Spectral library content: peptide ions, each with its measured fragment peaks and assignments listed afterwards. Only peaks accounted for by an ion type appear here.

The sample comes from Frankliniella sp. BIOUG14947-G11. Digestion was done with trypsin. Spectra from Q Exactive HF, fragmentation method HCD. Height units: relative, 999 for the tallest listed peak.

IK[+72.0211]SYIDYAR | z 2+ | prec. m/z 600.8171
136.0755: 60 Imm-Y / 175.1189: 88 y1 / 314.2071: 244 b2 /
401.2412: 49 b3 / 409.2203: 135 y3 / 591.8082: 71 precursor-H2O 2+ /
637.3318: 88 y5 / 800.3904: 142 y6 / 887.4246: 999 y7 /
1087.5343: 105 y8
Match confidence: fairly high, 90%

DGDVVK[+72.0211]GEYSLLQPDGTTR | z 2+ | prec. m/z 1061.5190
136.0756: 91 Imm-Y / 288.0824: 213 b3 / 359.1560: 119 a4 /
387.1514: 312 b4 / 434.2359: 284 y4 / 486.2179: 135 b5 /
646.3134: 999 y6 / 668.3207: 75 b6-H2O / 686.3341: 104 b6 /
756.3646: 78 y7-H2O / 774.3712: 316 y7 / 872.4013: 113 b8 /
887.4549: 194 y8 / 1000.5390: 119 y9 / 1087.5720: 341 y10 /
1250.6354: 257 y11 / 1379.6875: 97 y12 / 1436.6981: 591 y13 /
1636.8071: 269 y14
Match confidence: fairly high, 85%

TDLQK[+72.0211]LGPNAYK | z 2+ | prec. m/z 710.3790
129.1021: 115 y1-H2O / 130.0863: 84 y1-NH3 / 136.0756: 143 Imm-Y /
147.1126: 168 y1 / 217.0817: 266 b2 / 242.1495: 167 int. LQ /
286.2119: 111 int. K[+72.0211]L-CO / 310.1756: 191 y2 / 312.1543: 112 b3-H2O /
314.2075: 88 int. K[+72.0211]L / 329.1813: 119 int. QK[+72.0211] / 330.1649: 129 b3 /
458.2248: 96 b4 / 557.2891: 106 int. DLQK[+72.0211] / 592.3087: 257 y5 /
632.3016: 70 y6-NH3 / 640.3299: 106 b5-H2O / 649.3295: 999 y6 /
658.3389: 146 b5 / 762.4134: 611 y7 / 962.5238: 457 y8 /
1073.5596: 205 y9-NH3 / 1090.5818: 129 y9
Match confidence: fairly high, 90%